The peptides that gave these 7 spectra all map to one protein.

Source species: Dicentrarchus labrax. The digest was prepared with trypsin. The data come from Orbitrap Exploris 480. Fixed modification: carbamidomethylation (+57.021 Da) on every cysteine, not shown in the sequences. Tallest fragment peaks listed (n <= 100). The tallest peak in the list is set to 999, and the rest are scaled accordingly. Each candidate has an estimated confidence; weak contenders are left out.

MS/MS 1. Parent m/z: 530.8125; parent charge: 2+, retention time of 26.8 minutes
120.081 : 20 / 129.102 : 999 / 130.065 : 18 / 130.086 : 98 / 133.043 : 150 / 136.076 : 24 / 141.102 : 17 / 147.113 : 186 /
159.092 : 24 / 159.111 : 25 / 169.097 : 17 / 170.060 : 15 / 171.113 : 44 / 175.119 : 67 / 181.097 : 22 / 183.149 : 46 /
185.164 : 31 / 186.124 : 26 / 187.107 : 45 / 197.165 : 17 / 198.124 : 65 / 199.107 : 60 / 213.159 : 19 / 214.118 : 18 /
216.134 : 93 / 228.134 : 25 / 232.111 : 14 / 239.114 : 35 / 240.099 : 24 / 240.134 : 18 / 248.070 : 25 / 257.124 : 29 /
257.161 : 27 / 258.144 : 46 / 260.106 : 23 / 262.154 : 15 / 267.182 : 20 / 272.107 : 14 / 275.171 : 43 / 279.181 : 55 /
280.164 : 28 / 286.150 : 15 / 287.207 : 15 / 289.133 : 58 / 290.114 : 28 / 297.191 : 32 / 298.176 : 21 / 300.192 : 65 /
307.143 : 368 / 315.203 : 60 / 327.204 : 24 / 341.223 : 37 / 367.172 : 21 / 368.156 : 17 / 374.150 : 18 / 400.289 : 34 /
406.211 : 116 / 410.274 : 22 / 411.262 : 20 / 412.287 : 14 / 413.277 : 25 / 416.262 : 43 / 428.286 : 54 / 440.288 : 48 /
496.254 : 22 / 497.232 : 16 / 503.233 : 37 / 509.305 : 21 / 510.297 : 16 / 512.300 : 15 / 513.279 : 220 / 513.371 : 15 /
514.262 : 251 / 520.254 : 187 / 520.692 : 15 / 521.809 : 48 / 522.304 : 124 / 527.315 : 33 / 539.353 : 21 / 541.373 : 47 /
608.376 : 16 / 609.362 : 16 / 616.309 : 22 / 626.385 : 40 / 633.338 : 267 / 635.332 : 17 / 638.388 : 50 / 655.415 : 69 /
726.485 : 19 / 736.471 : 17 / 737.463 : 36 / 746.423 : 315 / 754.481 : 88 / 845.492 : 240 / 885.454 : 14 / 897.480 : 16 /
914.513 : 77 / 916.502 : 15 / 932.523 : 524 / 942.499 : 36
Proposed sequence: KSVLLNVCK (99%)
Matched peaks: 129.10: y1-H2O, 130.09: y1-NH3, 133.04: C(cam) immonium, 147.11: y1, 159.11: int(SV-CO), 169.10: int(SV-H2O), 185.16: int(VL-CO), 186.12: int(NV-CO), 187.11: int(SV), 198.12: b2-H2O, 199.11: b2-NH3, 213.16: int(VL), 214.12: int(NV), 216.13: b2, 228.13: int(LN), 232.11: int(VC-CO), 260.11: int(VC), 287.21: a3, 289.13: y2-H2O, 290.11: y2-NH3, 297.19: b3-H2O, 298.18: b3-NH3, 300.19: int(SVL), 307.14: y2, 315.20: b3, 327.20: int(LNV), 374.15: int(NVC), 400.29: a4, 406.21: y3, 410.27: b4-H2O, 411.26: b4-NH3, 413.28: int(SVLL), 428.29: b4, 440.29: int(VLLN), 503.23: y4-NH3, 520.25: y4, 521.81: precursor-H2O++, 522.30: precursor-NH3++, 541.37: b5, 616.31: y5-NH3, 633.34: y5, 638.39: b6-NH3, 655.42: b6, 726.49: a7, 736.47: b7-H2O, 746.42: y6, 754.48: b7, 845.49: y7, 897.48: b8-NH3, 914.51: b8, 932.52: y8

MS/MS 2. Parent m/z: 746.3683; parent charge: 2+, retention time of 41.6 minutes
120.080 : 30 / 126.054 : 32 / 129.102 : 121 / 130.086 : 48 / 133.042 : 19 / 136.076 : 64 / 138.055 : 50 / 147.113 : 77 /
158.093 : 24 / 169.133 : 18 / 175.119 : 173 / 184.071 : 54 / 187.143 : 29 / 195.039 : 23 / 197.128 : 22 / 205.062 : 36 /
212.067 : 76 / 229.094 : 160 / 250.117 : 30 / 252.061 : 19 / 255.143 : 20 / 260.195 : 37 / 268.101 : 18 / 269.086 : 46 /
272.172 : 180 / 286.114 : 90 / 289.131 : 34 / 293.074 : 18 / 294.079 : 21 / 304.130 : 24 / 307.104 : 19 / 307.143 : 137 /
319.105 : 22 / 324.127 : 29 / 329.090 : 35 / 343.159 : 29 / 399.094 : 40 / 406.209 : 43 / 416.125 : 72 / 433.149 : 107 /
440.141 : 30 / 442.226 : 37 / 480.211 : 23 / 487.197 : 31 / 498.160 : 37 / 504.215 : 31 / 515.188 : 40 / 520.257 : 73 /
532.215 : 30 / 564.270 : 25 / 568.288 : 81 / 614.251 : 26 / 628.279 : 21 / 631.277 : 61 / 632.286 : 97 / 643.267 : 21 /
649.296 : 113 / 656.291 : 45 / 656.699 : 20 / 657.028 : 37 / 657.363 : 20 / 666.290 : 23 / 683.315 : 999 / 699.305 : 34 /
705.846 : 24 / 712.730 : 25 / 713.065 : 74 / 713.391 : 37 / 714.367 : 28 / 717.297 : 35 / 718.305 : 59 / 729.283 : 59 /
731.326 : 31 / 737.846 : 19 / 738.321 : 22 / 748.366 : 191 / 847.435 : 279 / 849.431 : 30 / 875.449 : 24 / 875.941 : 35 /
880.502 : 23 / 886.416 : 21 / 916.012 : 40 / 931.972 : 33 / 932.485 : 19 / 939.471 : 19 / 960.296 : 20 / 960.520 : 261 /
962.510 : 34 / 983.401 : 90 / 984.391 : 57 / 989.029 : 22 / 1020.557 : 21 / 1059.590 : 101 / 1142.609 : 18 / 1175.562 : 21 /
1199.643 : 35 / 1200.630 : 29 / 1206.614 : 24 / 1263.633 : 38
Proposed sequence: NNGM[+15.9949]VIVVENVCK (99%)
Matched peaks: 129.10: y1-H2O, 130.09: y1-NH3, 133.04: C(cam) immonium, 147.11: y1, 212.07: b2-NH3, 229.09: b2, 268.10: b3-H2O, 269.09: b3-NH3, 286.11: b3, 289.13: y2-H2O, 304.13: int(GM[+15.9949]V), 307.14: y2, 319.11: int(NGM[+15.9949]), 343.16: int(VEN), 406.21: y3, 416.13: b4-NH3, 433.15: b4, 442.23: int(VVEN), 515.19: b5-NH3, 520.26: y4, 532.22: b5, 628.28: b6-NH3, 631.28: y5-H2O, 649.30: y5, 714.37: precursor-CH4SO++, 737.85: precursor-NH3++, 748.37: y6, 847.44: y7, 960.52: y8, 1059.59: y9, 1199.64: y11-CH4SO, 1206.61: y10, 1263.63: y11

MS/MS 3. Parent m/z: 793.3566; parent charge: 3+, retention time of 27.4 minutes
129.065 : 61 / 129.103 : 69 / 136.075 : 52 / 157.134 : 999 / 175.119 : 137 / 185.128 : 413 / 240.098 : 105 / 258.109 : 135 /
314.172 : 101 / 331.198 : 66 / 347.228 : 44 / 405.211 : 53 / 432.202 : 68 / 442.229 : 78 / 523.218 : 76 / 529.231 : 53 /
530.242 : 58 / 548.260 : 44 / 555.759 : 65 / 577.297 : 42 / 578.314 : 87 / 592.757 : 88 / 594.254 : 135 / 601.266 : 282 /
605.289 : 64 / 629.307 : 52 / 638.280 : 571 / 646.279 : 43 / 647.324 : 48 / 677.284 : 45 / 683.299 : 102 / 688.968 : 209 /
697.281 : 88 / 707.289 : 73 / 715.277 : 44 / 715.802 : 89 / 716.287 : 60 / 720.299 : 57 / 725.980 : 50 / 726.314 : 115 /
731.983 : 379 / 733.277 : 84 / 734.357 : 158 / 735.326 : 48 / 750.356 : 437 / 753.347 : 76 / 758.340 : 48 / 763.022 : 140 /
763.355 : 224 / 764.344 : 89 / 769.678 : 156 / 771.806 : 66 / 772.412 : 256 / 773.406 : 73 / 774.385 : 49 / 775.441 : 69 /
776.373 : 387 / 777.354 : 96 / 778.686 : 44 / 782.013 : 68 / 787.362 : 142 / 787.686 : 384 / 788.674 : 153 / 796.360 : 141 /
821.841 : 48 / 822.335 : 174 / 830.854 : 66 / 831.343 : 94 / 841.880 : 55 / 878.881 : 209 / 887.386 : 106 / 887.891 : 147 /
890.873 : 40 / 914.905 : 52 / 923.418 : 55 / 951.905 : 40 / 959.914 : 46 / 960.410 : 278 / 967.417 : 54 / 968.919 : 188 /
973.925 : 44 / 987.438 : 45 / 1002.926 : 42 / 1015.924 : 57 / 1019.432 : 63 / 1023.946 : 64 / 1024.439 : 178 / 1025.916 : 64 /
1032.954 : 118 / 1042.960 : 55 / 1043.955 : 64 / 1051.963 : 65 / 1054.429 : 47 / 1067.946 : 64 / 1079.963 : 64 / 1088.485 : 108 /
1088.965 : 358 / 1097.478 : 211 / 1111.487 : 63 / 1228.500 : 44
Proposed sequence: AIEQYLTENDRCHCRPCR (99%)
Matched peaks: 136.08: Y immonium, 157.13: a2, 175.12: y1, 185.13: b2, 240.10: int(EQ-H2O), 258.11: int(EQ), 314.17: b3, 405.21: int(QYL), 432.20: y3, 442.23: b4, 523.22: y7++, 577.30: a5, 592.76: y8-NH3++, 601.27: y8++, 605.29: b5, 688.97: y15+++, 707.29: y10-NH3++, 715.80: y10++, 731.98: y16+++, 769.68: y17+++, 771.81: y11-NH3++, 787.36: precursor-H2O+++, 787.69: precursor-NH3+++, 821.84: y12-H2O++, 822.34: y12-NH3++, 830.85: y12++, 878.88: y13-NH3++, 887.39: y13++, 887.89: y13++ iso1, 959.91: y14-H2O++, 960.41: y14-NH3++, 968.92: y14++, 973.93: b15++, 1023.95: y15-H2O++, 1024.44: y15-NH3++, 1032.95: y15++, 1088.97: y16-NH3++, 1097.48: y16++

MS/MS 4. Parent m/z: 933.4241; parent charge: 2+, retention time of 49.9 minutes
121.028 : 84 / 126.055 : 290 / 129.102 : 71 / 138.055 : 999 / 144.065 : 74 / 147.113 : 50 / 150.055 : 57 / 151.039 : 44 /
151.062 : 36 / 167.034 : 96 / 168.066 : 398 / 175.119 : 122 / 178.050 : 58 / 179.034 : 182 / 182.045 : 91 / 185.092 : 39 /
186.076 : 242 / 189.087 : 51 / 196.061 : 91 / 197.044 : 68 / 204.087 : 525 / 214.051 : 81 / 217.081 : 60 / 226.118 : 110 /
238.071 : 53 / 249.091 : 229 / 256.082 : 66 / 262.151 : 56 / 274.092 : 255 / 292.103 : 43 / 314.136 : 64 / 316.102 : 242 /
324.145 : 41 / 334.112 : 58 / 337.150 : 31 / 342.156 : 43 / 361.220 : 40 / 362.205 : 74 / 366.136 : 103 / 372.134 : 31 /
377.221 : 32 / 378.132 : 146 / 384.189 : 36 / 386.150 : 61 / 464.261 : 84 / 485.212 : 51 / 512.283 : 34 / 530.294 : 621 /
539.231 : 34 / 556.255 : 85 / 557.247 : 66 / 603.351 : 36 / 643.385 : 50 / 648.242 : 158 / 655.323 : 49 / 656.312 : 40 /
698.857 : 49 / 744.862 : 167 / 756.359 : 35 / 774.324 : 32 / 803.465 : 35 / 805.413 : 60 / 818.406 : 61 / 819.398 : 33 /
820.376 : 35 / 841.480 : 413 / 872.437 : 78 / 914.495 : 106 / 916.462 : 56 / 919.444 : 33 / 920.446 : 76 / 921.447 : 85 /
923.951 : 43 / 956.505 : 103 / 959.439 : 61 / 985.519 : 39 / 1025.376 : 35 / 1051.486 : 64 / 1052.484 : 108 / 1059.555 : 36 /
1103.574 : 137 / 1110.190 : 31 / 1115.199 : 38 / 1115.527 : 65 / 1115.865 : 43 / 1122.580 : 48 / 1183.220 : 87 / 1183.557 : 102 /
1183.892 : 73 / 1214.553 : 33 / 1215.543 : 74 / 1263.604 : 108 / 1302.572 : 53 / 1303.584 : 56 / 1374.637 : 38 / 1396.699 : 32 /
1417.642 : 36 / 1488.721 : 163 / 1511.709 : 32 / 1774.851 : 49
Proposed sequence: TM[+15.9949]EPQCFDPTLPASQK (99%)
Matched peaks: 129.10: y1-H2O, 147.11: y1, 185.09: b2-CH4SO, 249.09: b2, 314.14: b3-CH4SO, 362.21: y3, 378.13: b3, 384.19: int(PASQ), 386.15: int(PQC), 512.28: y5-H2O, 530.29: y5, 643.39: y6, 648.24: int(PQCFD), 744.86: y13++, 841.48: y8, 956.51: y9, 1025.38: b8, 1103.57: y10, 1263.60: y11, 1374.64: y12-NH3, 1488.72: y13

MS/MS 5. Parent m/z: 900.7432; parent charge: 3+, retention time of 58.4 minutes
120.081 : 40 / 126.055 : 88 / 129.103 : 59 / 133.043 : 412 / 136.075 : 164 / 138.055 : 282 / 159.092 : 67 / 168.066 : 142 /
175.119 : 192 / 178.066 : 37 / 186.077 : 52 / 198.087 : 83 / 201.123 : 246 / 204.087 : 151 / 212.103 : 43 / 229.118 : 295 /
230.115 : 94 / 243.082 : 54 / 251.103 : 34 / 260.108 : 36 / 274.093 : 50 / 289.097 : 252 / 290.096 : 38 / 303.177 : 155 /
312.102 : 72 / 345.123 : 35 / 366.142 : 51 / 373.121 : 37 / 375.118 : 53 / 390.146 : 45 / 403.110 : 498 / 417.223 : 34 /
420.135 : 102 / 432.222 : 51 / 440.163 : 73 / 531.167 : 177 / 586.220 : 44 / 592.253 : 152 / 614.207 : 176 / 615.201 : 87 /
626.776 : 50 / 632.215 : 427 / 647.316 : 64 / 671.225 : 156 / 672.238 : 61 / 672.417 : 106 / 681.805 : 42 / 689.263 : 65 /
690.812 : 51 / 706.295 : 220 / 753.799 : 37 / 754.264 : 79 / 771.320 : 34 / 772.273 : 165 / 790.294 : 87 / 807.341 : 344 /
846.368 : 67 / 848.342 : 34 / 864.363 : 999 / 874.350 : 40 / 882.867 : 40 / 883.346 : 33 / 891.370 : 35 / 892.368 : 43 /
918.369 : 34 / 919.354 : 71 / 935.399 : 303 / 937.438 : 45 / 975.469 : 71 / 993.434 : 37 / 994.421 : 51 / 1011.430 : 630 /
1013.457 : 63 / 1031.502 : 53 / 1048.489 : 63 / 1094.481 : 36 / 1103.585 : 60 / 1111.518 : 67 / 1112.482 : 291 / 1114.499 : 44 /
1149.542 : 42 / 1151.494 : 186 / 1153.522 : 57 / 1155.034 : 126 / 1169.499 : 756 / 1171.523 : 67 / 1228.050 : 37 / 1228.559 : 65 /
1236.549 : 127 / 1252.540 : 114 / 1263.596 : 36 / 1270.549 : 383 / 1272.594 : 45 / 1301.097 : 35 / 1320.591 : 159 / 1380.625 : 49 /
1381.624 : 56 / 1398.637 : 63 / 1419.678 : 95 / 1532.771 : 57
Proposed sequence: VEYSCTSGFHLVGNTIQCTENQR (99%)
Matched peaks: 120.08: F immonium, 133.04: C(cam) immonium, 136.08: Y immonium, 175.12: y1, 201.12: a2, 229.12: b2, 303.18: y2, 390.15: int(QCT), 417.22: y3, 647.32: y5, 681.81: b12-H2O++, 690.81: b12++, 807.34: y6, 918.37: y7-NH3, 935.40: y7, 937.44: y16++, 1031.50: y18++, 1048.49: y8, 1111.52: y19++, 1149.54: y9, 1155.03: y20++, 1228.05: y21-NH3++, 1228.56: y21-NH3++ iso1, 1236.55: y21++, 1263.60: y10, 1301.10: y22++, 1320.59: y11, 1380.63: b12, 1381.62: b12 iso1, 1419.68: y12, 1532.77: y13

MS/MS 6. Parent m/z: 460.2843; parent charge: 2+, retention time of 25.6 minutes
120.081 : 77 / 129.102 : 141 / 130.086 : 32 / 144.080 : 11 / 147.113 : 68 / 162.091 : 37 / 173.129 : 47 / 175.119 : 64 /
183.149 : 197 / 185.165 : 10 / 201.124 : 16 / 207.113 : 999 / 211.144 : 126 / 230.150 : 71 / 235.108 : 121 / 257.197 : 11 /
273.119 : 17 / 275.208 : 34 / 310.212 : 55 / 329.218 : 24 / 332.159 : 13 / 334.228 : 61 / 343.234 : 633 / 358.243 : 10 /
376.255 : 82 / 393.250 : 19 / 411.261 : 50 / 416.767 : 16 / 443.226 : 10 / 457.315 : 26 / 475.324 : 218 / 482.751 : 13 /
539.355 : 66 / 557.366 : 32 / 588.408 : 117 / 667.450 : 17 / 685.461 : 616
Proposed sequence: SFPIVTKK (99%)
Matched peaks: 120.08: F immonium, 129.10: y1-H2O, 130.09: y1-NH3, 147.11: y1, 173.13: int(VT-CO), 183.15: int(PI-CO), 201.12: int(VT), 207.11: a2, 211.14: int(PI), 230.15: int(TK), 235.11: b2, 257.20: y2-H2O, 275.21: y2, 310.21: int(PIV), 329.22: int(VTK), 332.16: b3, 334.23: y6-H2O++, 343.23: y6++, 358.24: y3-H2O, 376.26: y3, 411.26: int(PIVT), 416.77: y7++, 457.32: y4-H2O, 475.32: y4, 539.36: int(PIVTK), 588.41: y5, 667.45: y6-H2O, 685.46: y6

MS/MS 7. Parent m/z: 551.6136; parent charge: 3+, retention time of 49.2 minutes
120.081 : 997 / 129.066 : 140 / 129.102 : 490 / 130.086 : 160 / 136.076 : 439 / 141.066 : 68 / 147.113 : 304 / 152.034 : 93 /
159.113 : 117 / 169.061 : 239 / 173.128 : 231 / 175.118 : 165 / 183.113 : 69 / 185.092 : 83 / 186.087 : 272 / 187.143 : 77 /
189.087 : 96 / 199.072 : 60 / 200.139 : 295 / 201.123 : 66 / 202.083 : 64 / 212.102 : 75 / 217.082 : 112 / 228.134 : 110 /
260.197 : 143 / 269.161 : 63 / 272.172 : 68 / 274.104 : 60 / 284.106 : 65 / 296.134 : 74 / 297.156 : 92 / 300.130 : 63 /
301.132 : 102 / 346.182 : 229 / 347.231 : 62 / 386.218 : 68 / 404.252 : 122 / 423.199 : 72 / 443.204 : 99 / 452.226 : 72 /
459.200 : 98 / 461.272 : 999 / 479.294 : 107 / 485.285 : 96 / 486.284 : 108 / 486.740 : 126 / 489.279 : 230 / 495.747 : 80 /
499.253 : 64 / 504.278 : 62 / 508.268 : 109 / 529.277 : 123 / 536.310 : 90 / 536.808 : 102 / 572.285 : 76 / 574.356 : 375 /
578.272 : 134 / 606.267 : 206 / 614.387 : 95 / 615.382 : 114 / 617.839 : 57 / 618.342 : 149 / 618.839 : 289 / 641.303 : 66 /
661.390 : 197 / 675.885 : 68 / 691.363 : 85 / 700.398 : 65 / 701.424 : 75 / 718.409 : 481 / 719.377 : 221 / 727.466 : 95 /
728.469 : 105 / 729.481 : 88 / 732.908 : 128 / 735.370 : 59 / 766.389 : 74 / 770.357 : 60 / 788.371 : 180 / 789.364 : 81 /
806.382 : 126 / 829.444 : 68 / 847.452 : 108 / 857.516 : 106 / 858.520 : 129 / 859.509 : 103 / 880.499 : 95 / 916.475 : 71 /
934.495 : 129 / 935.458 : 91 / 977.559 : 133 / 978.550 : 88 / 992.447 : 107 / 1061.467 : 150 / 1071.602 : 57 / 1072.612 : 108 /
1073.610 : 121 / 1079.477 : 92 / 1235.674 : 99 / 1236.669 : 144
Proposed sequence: FGTHYLSEGSLGGSLK (99%)
Matched peaks: 120.08: F immonium, 129.10: y1-H2O, 130.09: y1-NH3, 136.08: Y immonium, 147.11: y1, 202.08: int(GGS), 228.13: int(LGG), 260.20: y2, 274.10: int(SEG), 296.13: int(GTH), 347.23: y3, 404.25: y4, 443.20: b4, 459.20: int(GTHY), 461.27: y5, 574.36: y6, 578.27: a5, 606.27: b5, 661.39: y7, 700.40: y8-H2O, 718.41: y8, 788.37: b7-H2O, 806.38: b7, 829.44: y9-H2O, 847.45: y9, 916.48: y10-H2O, 992.45: b9, 1061.47: b10-H2O, 1079.48: b10

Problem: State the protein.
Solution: Complement component C7 (c7a, A0A8C4FDD5).

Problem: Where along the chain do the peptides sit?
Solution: FGTHYLSEGSLGGSLK (346-361), SFPIVTKK (455-462), AIEQYLTENDRCHCRPCR (487-504), NNGMVIVVENVCK (505-517), TMEPQCFDPTLPASQK (598-613), VEYSCTSGFHLVGNTIQCTENQR (638-660), KSVLLNVCK (780-788).

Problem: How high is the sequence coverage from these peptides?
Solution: Sequence coverage: 103/888 residues, 12%.